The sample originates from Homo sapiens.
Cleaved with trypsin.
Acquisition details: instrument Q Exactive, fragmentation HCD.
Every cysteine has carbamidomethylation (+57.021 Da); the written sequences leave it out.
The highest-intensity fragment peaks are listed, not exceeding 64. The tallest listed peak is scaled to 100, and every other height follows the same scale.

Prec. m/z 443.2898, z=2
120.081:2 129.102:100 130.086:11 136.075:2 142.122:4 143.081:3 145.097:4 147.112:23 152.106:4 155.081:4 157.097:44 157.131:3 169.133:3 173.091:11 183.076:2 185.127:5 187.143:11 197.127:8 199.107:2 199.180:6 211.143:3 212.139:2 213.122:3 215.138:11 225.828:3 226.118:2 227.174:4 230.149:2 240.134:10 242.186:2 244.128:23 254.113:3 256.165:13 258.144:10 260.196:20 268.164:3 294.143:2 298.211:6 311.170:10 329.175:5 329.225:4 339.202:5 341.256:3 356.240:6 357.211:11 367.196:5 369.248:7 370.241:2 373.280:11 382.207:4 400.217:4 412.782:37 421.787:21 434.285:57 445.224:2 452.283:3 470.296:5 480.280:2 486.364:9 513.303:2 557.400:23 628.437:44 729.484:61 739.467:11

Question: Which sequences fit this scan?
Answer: [Carbamyl]-LTAALILK
Estimated confidence: probable, 85%
Could also be: another sequence or form (unlikely, 15%)

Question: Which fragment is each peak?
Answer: y1 +K 147.11 | y2 +L 260.20 | y3 +I 373.28 | y4 +L 486.36 | y5 +A 557.40 | y6 +A 628.44 | y7 +T 729.48 | b1 +[Carbamyl]-L 157.10 | b2 +T 258.14 | b4 +AA 400.22 | b5 +L 513.30 | b7 +IL 739.47 | y1-NH3 130.09 | y2-H2O 242.19 | y7-H2O++ 356.24 | b2-H2O 240.13 | b3-H2O 311.17 | b4-H2O 382.21 | a1 129.10 | a2 230.15 | precursor-H2O++ 434.29 | internal AA 143.08 | internal TA-CO 145.10 | internal TA-H2O 155.08 | internal TA 173.09 | internal AL 185.13 | internal LI-CO 199.18 | internal TAA-H2O 226.12 | internal LI 227.17 | internal TAA 244.13 | internal AAL 256.17 | internal ALI 298.21 | internal TAAL 357.21 | internal AALI 369.25

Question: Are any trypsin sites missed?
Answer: There are none.